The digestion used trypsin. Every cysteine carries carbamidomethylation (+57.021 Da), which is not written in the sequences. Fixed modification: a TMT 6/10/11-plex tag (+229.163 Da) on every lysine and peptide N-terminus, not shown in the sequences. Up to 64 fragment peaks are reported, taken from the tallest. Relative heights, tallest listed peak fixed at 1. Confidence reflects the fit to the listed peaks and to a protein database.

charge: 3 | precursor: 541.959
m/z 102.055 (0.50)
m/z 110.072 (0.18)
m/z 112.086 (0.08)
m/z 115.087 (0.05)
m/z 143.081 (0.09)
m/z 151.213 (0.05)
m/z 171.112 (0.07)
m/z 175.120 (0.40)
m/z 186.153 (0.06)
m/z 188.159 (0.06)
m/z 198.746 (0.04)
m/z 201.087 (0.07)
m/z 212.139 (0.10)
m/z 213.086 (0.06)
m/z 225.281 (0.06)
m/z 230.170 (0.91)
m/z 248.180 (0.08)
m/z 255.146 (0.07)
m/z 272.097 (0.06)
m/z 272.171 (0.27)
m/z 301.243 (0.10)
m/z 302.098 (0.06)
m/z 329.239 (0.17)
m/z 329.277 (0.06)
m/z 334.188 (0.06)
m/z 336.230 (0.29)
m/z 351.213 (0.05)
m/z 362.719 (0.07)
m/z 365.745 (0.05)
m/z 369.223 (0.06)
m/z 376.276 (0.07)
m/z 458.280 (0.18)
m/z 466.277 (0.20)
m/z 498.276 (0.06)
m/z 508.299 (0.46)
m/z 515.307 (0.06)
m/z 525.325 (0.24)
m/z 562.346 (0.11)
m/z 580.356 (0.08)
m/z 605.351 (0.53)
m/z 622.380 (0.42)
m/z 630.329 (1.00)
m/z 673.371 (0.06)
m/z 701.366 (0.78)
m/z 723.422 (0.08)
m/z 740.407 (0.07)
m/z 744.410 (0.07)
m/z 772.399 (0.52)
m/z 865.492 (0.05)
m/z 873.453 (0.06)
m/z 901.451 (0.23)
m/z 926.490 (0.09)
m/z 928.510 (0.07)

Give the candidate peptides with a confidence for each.
VEGDAAETPPRPR 0.99

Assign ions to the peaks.
102.055 → immonium E
112.086 → immonium R-NH3
115.087 → int AA-CO
143.081 → int AA
175.120 → y1
201.087 → int AE
230.170 → cleaved tag
255.146 → y2-NH3
272.171 → y2
301.243 → a1
302.098 → int EGD
329.239 → b1
351.213 → int PPR
458.280 → b2
508.299 → y4-NH3
515.307 → b3
525.325 → y4
605.351 → y5-NH3
622.380 → y5
630.329 → b4
673.371 → a5
701.366 → b5
723.422 → y6
744.410 → a6
772.399 → b6
873.453 → a7
901.451 → b7